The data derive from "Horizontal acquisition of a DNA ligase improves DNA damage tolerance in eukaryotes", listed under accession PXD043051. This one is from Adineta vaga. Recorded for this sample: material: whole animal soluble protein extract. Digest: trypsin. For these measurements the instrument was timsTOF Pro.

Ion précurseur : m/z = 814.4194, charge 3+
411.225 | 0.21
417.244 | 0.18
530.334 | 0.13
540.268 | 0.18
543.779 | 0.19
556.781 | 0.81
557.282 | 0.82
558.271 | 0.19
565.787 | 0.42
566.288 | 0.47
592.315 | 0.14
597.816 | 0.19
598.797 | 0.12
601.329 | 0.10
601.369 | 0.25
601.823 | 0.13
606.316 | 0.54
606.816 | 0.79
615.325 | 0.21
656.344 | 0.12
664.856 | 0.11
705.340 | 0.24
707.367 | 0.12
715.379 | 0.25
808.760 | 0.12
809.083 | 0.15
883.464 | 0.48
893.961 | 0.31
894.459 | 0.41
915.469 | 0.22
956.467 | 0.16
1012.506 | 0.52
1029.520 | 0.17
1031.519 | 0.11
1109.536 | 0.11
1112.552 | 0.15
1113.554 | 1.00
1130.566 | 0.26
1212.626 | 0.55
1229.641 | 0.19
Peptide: [Carbamidomethyl]-TGISINDITGLSVTSVFYMHTK (20%); else TGISIND[Carbamidomethyl]ITGLSVTSVFYMHTK (10%); else other (70%)
Same sequence; the site is what is uncertain.
Annotation (best match):
557.282 y9 2+
597.816 y10-H2O 2+
606.816 y10 2+
808.760 precursor-NH3 3+
1012.506 y8
1113.554 y9
1212.626 y10